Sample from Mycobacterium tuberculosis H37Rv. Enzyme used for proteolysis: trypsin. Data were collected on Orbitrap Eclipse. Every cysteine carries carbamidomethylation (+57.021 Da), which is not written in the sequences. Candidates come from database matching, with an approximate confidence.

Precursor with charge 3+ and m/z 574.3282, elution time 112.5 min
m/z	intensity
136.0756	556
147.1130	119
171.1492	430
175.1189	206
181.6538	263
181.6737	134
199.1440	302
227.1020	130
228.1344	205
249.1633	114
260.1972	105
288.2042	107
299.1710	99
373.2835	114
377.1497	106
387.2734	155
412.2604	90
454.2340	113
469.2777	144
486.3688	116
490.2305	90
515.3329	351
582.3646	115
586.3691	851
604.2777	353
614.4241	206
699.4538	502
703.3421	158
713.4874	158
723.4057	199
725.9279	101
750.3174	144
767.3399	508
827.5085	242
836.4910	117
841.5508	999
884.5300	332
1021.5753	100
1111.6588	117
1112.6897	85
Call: TM[Oxidation]QLNYLGAVQLILK
How sure: confident, 99%
Other possibilities: none
PTMs: oxidation on M2; Explained intensity: 43%; Bonds covered: 11 of 14; Precursor neutral mass: 1719.963 Da
Fragment annotation: imm(Y) 136.0756, y1 147.1130, internal GAV 228.1344, y2 260.1972, internal AVQ 299.1710, y3 373.2835, b3 377.1497, y4 486.3688, b4 490.2305, b5 604.2777, y5 614.4241, b6-CH4SO 703.3421, y6 713.4874, b6-NH3 750.3174, b6 767.3399, y8 841.5508
Probable co-eluting peptide: VVAPELNLGQLAQVLR (3+, m/z 574.01): y1 175.1189, b2 199.1440, y2 288.2042, y3 387.2734, y4 515.3329, y5 586.3691, y6 699.4538, b7 723.4057, y7 827.5085, b8 836.4910, y8 884.5300, b10 1021.5753, y10 1111.6588